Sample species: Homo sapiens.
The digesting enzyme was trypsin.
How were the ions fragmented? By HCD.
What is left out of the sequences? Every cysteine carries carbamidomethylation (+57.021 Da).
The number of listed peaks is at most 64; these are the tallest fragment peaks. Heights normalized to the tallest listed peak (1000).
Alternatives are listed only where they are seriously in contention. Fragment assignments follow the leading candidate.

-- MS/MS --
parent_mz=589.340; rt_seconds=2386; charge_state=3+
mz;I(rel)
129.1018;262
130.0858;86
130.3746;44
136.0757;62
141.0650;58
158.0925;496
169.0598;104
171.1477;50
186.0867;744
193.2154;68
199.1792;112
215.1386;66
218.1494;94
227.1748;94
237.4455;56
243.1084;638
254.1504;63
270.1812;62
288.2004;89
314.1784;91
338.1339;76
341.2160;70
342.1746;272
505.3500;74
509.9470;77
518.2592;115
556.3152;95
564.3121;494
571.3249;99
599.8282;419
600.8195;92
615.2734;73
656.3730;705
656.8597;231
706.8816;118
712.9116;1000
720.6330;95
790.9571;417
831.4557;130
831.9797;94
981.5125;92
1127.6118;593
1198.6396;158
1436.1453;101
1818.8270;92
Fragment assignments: 218.1494: y2, 1127.6118: y10, 564.3121: y10²⁺, 1198.6396: y11, 599.8282: y11²⁺, 656.3730: y12²⁺, 712.9116: y13²⁺, 790.9571: y15²⁺, 186.0867: b2, 243.1084: b3, 342.1746: b4, 129.1018: y1-H2O, 130.0858: y1-NH3, 169.0598: b2-NH3, 158.0925: a2, 314.1784: a4, 199.1792: int IL-CO, 227.1748: int IL, 270.1812: int GVI, 341.2160: int AGVI
Top hit: NAGVILAPLQRNTAEAK
Est. probability: 90%
Chemical formula: C76H132N24O24
Monoisotopic mass: 1764.9846 Da
Intensity explained: 76%
Backbone bonds with an ion: 7 of 16
From protein: Nicotinamide/nicotinic acid mononucleotide adenylyltransferase 1 (NMNAT1, Q9HAN9)
Residues: 262-278
Taxon: Homo sapiens
Measured neutral mass: 1764.998 Da
Residues the ladder does not order: N1-A2, P8-E15, A16-K17